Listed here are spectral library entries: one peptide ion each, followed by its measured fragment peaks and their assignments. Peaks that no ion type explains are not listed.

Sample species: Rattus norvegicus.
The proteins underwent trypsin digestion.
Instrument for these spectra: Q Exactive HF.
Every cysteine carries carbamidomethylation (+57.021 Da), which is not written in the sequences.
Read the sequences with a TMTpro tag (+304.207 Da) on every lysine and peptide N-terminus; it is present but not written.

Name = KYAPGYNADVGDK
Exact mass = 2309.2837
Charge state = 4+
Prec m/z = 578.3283
136.076 27% [Y immonium]
155.082 3% [internal PG]
158.092 2% [internal NA-28]
186.087 5% [internal NA]
187.108 7% [internal DV-28]
215.103 2% [internal DV]
278.114 2% [internal YN]
301.114 3% [internal NAD]
305.215 7% [intact tag]
318.145 2% [internal PGY]
432.188 7% [internal PGYN]
451.320 28% [y_1]
503.225 3% [internal PGYNA]
566.347 20% [y_2]
605.358 2% [y_3-18]
618.252 8% [internal PGYNAD]
623.368 83% [y_3]
737.516 8% [b_1]
837.464 8% [y_5]
872.585 4% [a_2]
900.580 23% [b_2]
943.622 16% [a_3]
971.617 100% [b_3]
1068.669 2% [b_4]
1097.695 2% [a_5]
1125.691 84% [b_5]
1260.760 26% [a_6]
1288.755 51% [b_6]
1374.803 5% [a_7]
1402.797 39% [b_7]
1473.836 13% [b_8]
1570.844 2% [b_9-18]
1571.833 9% [b_9-17]
1588.861 58% [b_9]
$$$$
Chance of being right: 0.99

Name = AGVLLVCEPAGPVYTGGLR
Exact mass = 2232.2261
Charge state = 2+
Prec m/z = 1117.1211
175.119 5% [y_1]
305.215 6% [intact tag]
348.257 5% [a_1]
376.252 14% [b_1]
402.246 2% [y_4]
433.273 10% [b_2]
503.294 2% [y_5]
504.347 9% [a_3]
532.341 23% [b_3]
617.431 2% [a_4]
645.426 28% [b_4]
666.358 3% [y_6]
730.515 2% [a_5]
758.510 28% [b_5]
829.585 2% [a_6]
857.578 15% [b_6]
862.478 4% [y_8]
902.473 2% [y_9-17]
919.500 8% [y_9]
990.537 3% [y_10]
1017.609 5% [b_7]
1070.566 4% [y_11-17]
1087.591 50% [y_11]
1146.652 12% [b_8]
1198.624 2% [y_12-18]
1216.632 10% [y_12]
1314.746 2% [b_10]
1359.635 2% [y_13-17]
1371.758 2% [b_11]
1376.663 32% [y_13]
1475.731 26% [y_14]
1588.816 22% [y_15]
1701.899 20% [y_16]
1800.968 3% [y_17]
1857.991 12% [y_18]
2233.236 100% [precursor]
$$$$
Chance of being right: 0.99

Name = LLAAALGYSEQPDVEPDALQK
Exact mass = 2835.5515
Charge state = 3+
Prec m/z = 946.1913
136.076 26% [Y immonium]
185.092 4% [internal PD-28]
189.087 3% [internal SE-28]
213.087 22% [internal PD]
217.082 8% [internal SE]
240.098 3% [internal EQ-18]
258.109 2% [internal EQ]
284.124 10% [internal PDA]
290.115 3% [internal GYS-18]
305.215 5% [intact tag]
308.124 2% [internal GYS]
312.156 13% [internal PDV]
345.140 5% [internal SEQ]
390.304 3% [a_1]
397.208 3% [internal PDAL]
418.299 13% [b_1]
441.198 15% [internal PDVE]
451.320 28% [y_1]
531.383 13% [b_2]
562.352 8% [y_2-17]
579.379 30% [y_2]
602.420 24% [b_3]
673.457 49% [b_4]
692.463 16% [y_3]
716.504 3% [a_5]
744.495 100% [b_5]
763.500 20% [y_4]
829.583 3% [a_6]
857.578 51% [b_6]
878.527 6% [y_5]
914.600 72% [b_7]
958.556 4% [y_6-17]
975.580 99% [y_6]
1049.669 9% [a_8]
1077.664 21% [b_8]
1086.612 7% [y_7-18]
1104.623 19% [y_7]
1146.687 5% [b_9-18]
1164.696 11% [b_9]
1203.692 5% [y_8]
1275.731 7% [b_10-18]
1293.740 11% [b_10]
1318.721 3% [y_9]
1393.804 3% [a_11]
1397.757 5% [y_10-18]
1403.788 4% [b_11-18]
1415.772 44% [y_10]
1421.798 19% [b_11]
1525.821 5% [y_11-18]
$$$$
Chance of being right: 0.99

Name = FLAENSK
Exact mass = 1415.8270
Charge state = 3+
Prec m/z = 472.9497
120.081 4% [F immonium]
173.092 5% [internal AE-28]
174.087 3% [internal NS-28]
201.087 7% [internal AE]
202.082 3% [internal NS]
226.082 8% [internal EN-18]
244.093 2% [internal EN]
305.214 24% [intact tag]
317.697 3% [y_3-18(2+)]
424.288 18% [a_1]
451.320 45% [y_1]
452.283 99% [b_1]
520.342 8% [y_2-18]
537.373 10% [a_2]
538.352 40% [y_2]
565.367 100% [b_2]
608.409 8% [a_3]
634.386 3% [y_3-18]
635.367 19% [y_3-17]
636.404 68% [b_3]
652.395 20% [y_3]
737.452 6% [a_4]
763.427 3% [y_4-18]
764.409 9% [y_4-17]
765.448 28% [b_4]
781.436 3% [y_4]
835.448 3% [y_5-17]
879.491 3% [b_5]
$$$$
Chance of being right: 0.99